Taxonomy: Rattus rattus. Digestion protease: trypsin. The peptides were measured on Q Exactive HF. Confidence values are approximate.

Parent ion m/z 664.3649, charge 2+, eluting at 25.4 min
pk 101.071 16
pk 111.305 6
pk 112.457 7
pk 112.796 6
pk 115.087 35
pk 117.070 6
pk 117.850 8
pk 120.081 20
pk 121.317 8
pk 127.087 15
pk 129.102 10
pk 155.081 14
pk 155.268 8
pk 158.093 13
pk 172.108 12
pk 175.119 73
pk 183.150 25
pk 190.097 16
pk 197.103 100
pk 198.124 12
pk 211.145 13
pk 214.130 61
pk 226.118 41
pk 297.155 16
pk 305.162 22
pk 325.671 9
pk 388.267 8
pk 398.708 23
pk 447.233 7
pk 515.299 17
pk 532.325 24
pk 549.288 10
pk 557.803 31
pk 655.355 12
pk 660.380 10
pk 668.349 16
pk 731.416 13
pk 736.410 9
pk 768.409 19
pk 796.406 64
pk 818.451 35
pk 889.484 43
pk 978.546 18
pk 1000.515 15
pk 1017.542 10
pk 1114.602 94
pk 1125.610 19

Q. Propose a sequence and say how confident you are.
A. GRPQASAQPIFR (prob. 99%)

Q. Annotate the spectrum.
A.
  197.10 b2-17
  1114.60 y10
  175.12 y1
  796.41 b8
  214.13 b2
  889.48 y8
  226.12 int. PQ
  818.45 y7
  557.80 y10^2
  183.15 int. PI-28
  532.33 y4
  398.71 b8^2
  305.16 y2-17
  120.08 imm F
  768.41 a8
  515.30 y4-17
  668.35 b7
  297.16 int. PQA
  101.07 imm Q
  1000.52 y9-17
  731.42 y6
  158.09 y1-17
  211.15 int. PI
  198.12 int. PQ-28
  655.36 parent-18^2
  660.38 y5
  549.29 y10-17^2
  1017.54 y9
  325.67 b7-18^2
  447.23 b9^2